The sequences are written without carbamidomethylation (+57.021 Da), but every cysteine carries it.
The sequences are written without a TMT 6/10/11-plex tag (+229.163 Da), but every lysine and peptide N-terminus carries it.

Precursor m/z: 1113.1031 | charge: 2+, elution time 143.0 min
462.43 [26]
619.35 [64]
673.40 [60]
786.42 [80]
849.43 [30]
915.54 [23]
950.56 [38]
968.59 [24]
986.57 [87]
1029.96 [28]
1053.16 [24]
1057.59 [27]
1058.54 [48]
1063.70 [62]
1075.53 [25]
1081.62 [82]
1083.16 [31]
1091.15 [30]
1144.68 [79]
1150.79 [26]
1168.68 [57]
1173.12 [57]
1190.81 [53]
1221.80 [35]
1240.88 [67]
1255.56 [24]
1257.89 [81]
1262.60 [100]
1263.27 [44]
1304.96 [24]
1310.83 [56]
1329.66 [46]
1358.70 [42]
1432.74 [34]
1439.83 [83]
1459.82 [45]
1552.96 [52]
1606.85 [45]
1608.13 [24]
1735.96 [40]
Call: FLEFTTLSAAELPGSSAVR
Confidence: 99%
Elemental formula: C98[13C]4H162N23[15N]O31 | Monoisotopic mass: 2224.1942 Da | Matched intensity: 64% | Cleavages seen: 11 of 18 | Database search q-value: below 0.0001
Identified fragments: 673.40 -> y7 | 786.42 -> y8 | 915.54 -> y9 | 986.57 -> y10 | 1057.59 -> y11 | 1144.68 -> y12 | 1257.89 -> y13 | 1358.70 -> y14 | 1459.82 -> y15 | 1606.85 -> y16 | 1735.96 -> y17 | 619.35 -> b3 | 968.59 -> b6 | 1081.62 -> b7 | 1168.68 -> b8 | 1310.83 -> b10 | 1439.83 -> b11 | 1552.96 -> b12 | 849.43 -> b5-18 | 950.56 -> b6-18 | 1063.70 -> b7-18 | 1150.79 -> b8-18 | 462.43 -> a2

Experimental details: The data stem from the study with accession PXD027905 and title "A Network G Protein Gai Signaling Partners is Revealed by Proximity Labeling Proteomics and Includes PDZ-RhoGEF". The biological source of the sample is Homo sapiens. Protein cleavage by trypsin. The peptide ions were fragmented by CID; the mass spectrometer was Orbitrap Fusion. Low-resolution MS/MS; allow 0.5 m/z on fragment masses.